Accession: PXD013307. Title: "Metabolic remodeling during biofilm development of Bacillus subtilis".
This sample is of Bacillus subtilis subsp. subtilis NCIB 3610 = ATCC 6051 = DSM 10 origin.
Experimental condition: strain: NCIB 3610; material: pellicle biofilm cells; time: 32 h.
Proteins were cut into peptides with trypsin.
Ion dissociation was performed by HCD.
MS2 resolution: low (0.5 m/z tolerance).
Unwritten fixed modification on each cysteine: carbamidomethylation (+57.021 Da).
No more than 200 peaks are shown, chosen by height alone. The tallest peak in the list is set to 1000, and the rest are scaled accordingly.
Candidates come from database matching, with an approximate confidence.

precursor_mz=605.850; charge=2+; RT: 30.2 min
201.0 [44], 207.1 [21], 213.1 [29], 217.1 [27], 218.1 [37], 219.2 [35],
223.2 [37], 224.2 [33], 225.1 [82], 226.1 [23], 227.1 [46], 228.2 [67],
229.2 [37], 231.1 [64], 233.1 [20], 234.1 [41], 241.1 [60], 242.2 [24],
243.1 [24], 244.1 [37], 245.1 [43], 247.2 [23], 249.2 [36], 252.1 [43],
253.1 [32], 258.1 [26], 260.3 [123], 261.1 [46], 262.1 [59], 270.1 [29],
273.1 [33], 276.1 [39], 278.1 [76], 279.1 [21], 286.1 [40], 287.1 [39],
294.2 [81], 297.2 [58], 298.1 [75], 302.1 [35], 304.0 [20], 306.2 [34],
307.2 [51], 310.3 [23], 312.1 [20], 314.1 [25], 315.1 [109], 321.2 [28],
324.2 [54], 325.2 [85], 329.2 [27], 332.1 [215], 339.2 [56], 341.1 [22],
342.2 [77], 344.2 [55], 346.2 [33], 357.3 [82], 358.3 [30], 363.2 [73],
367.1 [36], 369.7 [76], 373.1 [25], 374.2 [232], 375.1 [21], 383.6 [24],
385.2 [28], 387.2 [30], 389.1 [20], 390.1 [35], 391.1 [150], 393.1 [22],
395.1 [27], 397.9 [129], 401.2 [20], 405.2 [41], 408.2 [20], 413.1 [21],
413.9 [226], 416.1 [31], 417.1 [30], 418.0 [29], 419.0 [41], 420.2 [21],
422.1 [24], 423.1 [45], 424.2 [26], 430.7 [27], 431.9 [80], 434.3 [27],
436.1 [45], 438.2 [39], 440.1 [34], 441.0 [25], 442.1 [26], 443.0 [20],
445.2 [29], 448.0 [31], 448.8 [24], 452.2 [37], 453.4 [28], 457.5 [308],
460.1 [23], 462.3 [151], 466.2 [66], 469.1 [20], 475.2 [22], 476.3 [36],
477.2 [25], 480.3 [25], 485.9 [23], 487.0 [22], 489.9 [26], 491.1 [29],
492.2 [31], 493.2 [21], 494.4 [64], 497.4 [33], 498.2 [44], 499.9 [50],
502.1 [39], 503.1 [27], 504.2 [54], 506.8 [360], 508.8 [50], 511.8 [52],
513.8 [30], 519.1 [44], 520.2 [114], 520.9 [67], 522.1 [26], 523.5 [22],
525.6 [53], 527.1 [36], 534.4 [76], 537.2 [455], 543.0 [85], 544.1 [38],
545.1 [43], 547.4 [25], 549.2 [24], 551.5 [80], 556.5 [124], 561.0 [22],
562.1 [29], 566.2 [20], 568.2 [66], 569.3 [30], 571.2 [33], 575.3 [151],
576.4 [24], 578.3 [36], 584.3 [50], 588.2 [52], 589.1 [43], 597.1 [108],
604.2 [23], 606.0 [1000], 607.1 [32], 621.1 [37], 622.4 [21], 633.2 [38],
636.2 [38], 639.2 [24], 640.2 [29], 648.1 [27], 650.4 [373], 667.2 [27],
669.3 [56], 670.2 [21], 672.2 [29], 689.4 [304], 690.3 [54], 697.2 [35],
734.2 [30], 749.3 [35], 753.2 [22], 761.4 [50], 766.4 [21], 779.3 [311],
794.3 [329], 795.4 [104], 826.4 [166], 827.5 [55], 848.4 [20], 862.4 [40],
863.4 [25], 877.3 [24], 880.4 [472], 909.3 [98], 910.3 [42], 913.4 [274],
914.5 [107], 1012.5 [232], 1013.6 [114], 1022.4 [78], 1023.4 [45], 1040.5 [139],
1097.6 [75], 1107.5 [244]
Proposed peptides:
1. VVVSHNIVTSR, probability 99%
Mods: none; Theoretical neutral mass: 1209.6830 Da; Share of listed intensity explained: 23%; Bonds covered: 9 of 10; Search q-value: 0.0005; Protein match: Putative cysteine protease YraA (yraA, O06006); Location: 142-152; Protein's organism: Bacillus subtilis; Order taken from the database: S10-R11
Peaks accounted for:
y(9)^2	506.8
y(8)^2	457.5
y(6)	689.4
y(8)	913.4
y(9)	1012.5
y(7)^2	413.9
y(7)	826.4
y(4)	462.3
y(5)	575.3
y(10)^2	556.5
y(9) M+1	1013.6
y(8) M+1	914.5
b(3)	298.1
y(3)	363.2
y(2)	262.1
y(7) M+1	827.5
y(6) M+1	690.3
b(5)-H2O	504.2
y(2)-H2O	244.1
b(7)	749.3
y(3)-NH3	346.2
y(4)-NH3	445.2
a(3)	270.1
b(4)	385.2
y(5) M+1	576.4
b(8)	848.4